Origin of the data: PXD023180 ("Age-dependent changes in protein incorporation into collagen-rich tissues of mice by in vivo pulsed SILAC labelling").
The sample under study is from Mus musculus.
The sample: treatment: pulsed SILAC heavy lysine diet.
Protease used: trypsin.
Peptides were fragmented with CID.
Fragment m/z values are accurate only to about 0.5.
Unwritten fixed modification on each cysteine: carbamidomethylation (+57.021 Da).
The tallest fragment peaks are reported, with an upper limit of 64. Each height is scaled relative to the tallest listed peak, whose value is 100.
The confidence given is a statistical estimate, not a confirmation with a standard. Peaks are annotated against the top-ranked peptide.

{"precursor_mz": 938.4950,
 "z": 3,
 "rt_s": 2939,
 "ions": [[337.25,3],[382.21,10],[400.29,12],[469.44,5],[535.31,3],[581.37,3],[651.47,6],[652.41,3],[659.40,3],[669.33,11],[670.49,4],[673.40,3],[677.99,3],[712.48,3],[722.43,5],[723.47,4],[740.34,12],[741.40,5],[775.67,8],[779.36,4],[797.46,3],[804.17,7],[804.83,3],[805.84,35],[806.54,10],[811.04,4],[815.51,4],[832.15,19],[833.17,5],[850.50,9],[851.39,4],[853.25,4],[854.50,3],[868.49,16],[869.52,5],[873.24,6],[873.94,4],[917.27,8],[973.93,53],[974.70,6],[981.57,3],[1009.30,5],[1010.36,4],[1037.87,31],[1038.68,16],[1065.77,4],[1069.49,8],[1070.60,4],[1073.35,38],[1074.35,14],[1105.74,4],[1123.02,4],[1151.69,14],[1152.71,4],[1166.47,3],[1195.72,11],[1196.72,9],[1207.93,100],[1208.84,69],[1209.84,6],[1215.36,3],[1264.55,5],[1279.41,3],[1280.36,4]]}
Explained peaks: y13 = 1069.49, y18²⁺ = 775.67, y19²⁺ +P[+15.9949] = 832.15, y21²⁺ +GL = 917.27, y22²⁺ +P[+15.9949] = 973.93, y23²⁺ +A = 1009.30, y24²⁺ +G = 1037.87, y25²⁺ +A = 1073.35, y28²⁺ +P[+15.9949]GV = 1207.93, y28³⁺ = 805.84, b5 = 400.29, b8 +P[+15.9949]GV = 669.33, b9 +A = 740.34, b10 +G = 797.46, b11 +A = 868.49, b12 +P[+15.9949] = 981.57, b14 +GL = 1151.69, b20²⁺ = 873.24, b5-H2O = 382.21, b8-H2O = 651.47, b9-H2O = 722.43, b11-H2O = 850.50, b8-H2O M+1 = 652.41, b8 M+1 = 670.49, b9 M+1 = 741.40, b11-H2O M+1 = 851.39, b11 M+1 = 869.52, b14 M+1 = 1152.71
Top hit: GATGLP[+15.9949]GVAGAP[+15.9949]GLP[+15.9949]GPRGIP[+15.9949]GPAGAAGATGAR
Probability: 0.35
Could also be: something else, probability 0.65
Neutral mass: 2812.463 Da